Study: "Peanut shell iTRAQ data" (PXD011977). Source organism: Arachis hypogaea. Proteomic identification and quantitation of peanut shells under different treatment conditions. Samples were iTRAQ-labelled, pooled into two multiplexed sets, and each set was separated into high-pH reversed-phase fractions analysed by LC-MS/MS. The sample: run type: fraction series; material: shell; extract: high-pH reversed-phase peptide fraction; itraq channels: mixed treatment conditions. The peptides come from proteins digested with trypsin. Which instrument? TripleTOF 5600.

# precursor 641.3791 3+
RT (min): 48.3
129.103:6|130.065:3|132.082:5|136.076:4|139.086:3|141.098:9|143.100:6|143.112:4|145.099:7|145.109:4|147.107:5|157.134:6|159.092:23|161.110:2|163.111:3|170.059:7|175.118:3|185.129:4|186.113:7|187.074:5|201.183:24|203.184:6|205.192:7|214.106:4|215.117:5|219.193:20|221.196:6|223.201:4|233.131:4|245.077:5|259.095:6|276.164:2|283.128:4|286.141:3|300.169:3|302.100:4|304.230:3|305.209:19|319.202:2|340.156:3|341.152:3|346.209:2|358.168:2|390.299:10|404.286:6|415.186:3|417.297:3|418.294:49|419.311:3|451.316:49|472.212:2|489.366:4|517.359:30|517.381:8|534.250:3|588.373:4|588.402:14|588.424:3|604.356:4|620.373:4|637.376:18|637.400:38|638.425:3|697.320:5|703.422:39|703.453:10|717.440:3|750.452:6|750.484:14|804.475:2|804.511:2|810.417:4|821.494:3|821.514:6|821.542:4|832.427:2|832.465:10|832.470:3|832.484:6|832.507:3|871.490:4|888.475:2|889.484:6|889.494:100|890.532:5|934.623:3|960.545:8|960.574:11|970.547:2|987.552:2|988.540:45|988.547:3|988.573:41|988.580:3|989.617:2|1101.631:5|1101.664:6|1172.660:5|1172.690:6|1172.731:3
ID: (+304.21)-IVADEGVLALWK(+304.21), probability 0.99
Mods: an iTRAQ 8-plex tag on the N-terminus and an iTRAQ 8-plex tag on K12 | Elemental formula: C76[13C]14H148N20[15N]2O23 | Theoretical neutral mass: 1921.1498 Da | Precursor mass error: -17.8 ppm | Intensity explained: 54% | Precursor neutral mass: 1921.115 Da
Assigned peaks: int LA-CO (157.134), Imm-W (159.092), int LA (185.129), int DE (245.077), int VAD (286.141), int LW (300.169), int DEG (302.100), whole tag (305.209), y2++ (319.202), a1 (390.299), b1 (418.294), y1 (451.316), a2 (489.366), b2 (517.359), b3 (588.402), y2-NH3 (620.373), y2 (637.400), b4 (703.422), y3 (750.484), a5 (804.475), y4 (821.514), b5 (832.470), b6-H2O (871.490), b6 (889.494), b7-H2O (970.547), b7 (988.573), b8 (1101.631), b9 (1172.690)